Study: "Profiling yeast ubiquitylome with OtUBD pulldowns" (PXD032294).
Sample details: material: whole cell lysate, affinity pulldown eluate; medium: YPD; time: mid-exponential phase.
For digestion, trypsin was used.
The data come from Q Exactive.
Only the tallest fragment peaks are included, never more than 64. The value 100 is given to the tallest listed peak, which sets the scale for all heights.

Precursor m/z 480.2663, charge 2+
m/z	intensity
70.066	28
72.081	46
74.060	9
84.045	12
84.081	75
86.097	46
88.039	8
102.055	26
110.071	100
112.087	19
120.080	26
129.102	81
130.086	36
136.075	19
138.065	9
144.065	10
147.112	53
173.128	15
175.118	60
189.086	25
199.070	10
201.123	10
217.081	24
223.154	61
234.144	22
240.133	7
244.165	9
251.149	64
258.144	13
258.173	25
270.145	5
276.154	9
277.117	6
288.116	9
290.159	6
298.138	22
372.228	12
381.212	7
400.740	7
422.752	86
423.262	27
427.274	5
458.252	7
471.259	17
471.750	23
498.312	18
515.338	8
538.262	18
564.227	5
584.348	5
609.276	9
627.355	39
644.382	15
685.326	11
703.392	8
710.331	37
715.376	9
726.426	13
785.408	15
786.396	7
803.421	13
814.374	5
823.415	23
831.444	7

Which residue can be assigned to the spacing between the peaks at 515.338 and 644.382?
The peaks are 129.044 apart, matching glutamate (E) with residue mass 129.043.

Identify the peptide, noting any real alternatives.
DTVEALRR
Assignment confidence: 99%
Runners-up: nothing close

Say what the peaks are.
72.08 = imm V; 74.06 = imm T; 84.05 = imm E-H2O; 86.10 = imm L/I; 88.04 = a1; 102.06 = imm E; 112.09 = imm R-NH3; 175.12 = y1; 189.09 = a2; 199.07 = b2-H2O; 217.08 = b2; 258.17 = y4^2; 298.14 = b3-H2O; 372.23 = y6^2; 422.75 = y7^2; 427.27 = y3-NH3; 471.26 = precursor-H2O^2; 471.75 = precursor-NH3^2; 498.31 = y4-NH3; 515.34 = y4; 627.36 = y5-NH3; 644.38 = y5; 726.43 = y6-NH3; 785.41 = b7

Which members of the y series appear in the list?
y1, y4, y5, y6 and y7.

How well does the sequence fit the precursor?
The m/z calculates to 480.2671, so the error is -1.6 ppm.

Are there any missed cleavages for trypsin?
1 found, after R7.

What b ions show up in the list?
b2 and b7.